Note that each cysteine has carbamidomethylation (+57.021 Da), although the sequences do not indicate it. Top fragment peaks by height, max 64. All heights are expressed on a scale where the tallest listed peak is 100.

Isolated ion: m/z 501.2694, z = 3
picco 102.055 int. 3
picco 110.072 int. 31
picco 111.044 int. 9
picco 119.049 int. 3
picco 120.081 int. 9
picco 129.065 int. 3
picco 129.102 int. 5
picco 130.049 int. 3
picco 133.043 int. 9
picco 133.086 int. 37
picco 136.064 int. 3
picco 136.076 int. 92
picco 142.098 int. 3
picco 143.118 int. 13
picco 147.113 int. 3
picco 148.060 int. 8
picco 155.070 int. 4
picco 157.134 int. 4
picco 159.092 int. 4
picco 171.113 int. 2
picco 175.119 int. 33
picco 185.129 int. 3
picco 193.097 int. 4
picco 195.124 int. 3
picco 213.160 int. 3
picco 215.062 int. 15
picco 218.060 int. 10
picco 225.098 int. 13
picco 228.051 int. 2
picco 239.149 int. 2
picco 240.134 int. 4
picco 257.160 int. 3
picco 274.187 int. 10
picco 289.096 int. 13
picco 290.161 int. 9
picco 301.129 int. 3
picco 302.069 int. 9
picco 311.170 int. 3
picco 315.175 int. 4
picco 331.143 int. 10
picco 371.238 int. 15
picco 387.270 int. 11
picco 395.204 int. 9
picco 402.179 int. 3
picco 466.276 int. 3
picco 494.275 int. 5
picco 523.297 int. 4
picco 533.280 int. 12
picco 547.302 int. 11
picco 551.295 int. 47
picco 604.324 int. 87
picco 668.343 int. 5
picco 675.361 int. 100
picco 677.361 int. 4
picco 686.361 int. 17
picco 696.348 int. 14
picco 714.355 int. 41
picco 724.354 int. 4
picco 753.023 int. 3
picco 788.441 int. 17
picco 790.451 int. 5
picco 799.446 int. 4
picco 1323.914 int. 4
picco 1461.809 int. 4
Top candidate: HSLGVGYLAGCLVR
Estimated confidence: 0.99
Modified residues: only the fixed ones | Calculated monoisotopic mass: 1500.7871 Da | Error: -0.5 ppm | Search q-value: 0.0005 | From protein: Deoxynucleoside triphosphate triphosphohydrolase SAMHD1 (Samhd1, Q60710) | Taxon: Mus musculus | Precursor neutral mass: 1500.786 Da | Cleavage: one end was not made by the enzyme
Annotated peaks:
picco 102.055 int. 3 <?>
picco 110.072 int. 31 <imm H>
picco 111.044 int. 9 <?>
picco 119.049 int. 3 <?>
picco 120.081 int. 9 <?>
picco 129.065 int. 3 <int(AG)>
picco 129.102 int. 5 <?>
picco 130.049 int. 3 <?>
picco 133.043 int. 9 <imm C(cam)>
picco 133.086 int. 37 <?>
picco 136.064 int. 3 <?>
picco 136.076 int. 92 <imm Y>
picco 142.098 int. 3 <?>
picco 143.118 int. 13 <int(LG-CO)>
picco 147.113 int. 3 <?>
picco 148.060 int. 8 <?>
picco 155.070 int. 4 <?>
picco 157.134 int. 4 <int(LA-CO)>
picco 159.092 int. 4 <?>
picco 171.113 int. 2 <int(LG)>
picco 175.119 int. 33 <y1>
picco 185.129 int. 3 <int(LA)>
picco 193.097 int. 4 <?>
picco 195.124 int. 3 <?>
picco 213.160 int. 3 <int(LV)>
picco 215.062 int. 15 <?>
picco 218.060 int. 10 <int(GC)>
picco 225.098 int. 13 <b2>
picco 228.051 int. 2 <?>
picco 239.149 int. 2 <?>
picco 240.134 int. 4 <?>
picco 257.160 int. 3 <y2-NH3>
picco 274.187 int. 10 <y2>
picco 289.096 int. 13 <int(AGC)>
picco 290.161 int. 9 <?>
picco 301.129 int. 3 <?>
picco 302.069 int. 9 <?>
picco 311.170 int. 3 <?>
picco 315.175 int. 4 <?>
picco 331.143 int. 10 <int(GCL)>
picco 371.238 int. 15 <?>
picco 387.270 int. 11 <y3>
picco 395.204 int. 9 <b4>
picco 402.179 int. 3 <int(LAGC)>
picco 466.276 int. 3 <a5>
picco 494.275 int. 5 <b5>
picco 523.297 int. 4 <a6>
picco 533.280 int. 12 <b6-H2O>
picco 547.302 int. 11 <y4>
picco 551.295 int. 47 <b6>
picco 604.324 int. 87 <y5>
picco 668.343 int. 5 <?>
picco 675.361 int. 100 <y6>
picco 677.361 int. 4 <?>
picco 686.361 int. 17 <a7>
picco 696.348 int. 14 <b7-H2O>
picco 714.355 int. 41 <b7>
picco 724.354 int. 4 <?>
picco 753.023 int. 3 <?>
picco 788.441 int. 17 <y7>
picco 790.451 int. 5 <?>
picco 799.446 int. 4 <?>
picco 1323.914 int. 4 <?>
picco 1461.809 int. 4 <?>

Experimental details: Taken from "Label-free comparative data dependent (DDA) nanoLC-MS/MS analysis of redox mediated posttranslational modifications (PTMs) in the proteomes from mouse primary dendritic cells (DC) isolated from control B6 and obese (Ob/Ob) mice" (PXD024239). In terms of species, the sample is from Mus musculus. The study asks whether obesity and type 2 diabetes-like metabolic conditions increase glycation, glycoxidation and carbonylation of proteins in antigen presenting cells. Dendritic cells were isolated from leptin-deficient Ob/Ob mice and age-matched C57BL/6 controls in biological triplicates, and label-free bottom-up proteomics mapped redox-mediated post-translational modifications. Proteins were cut into peptides with trypsin. The experiment used Q Exactive HF as its mass spectrometer.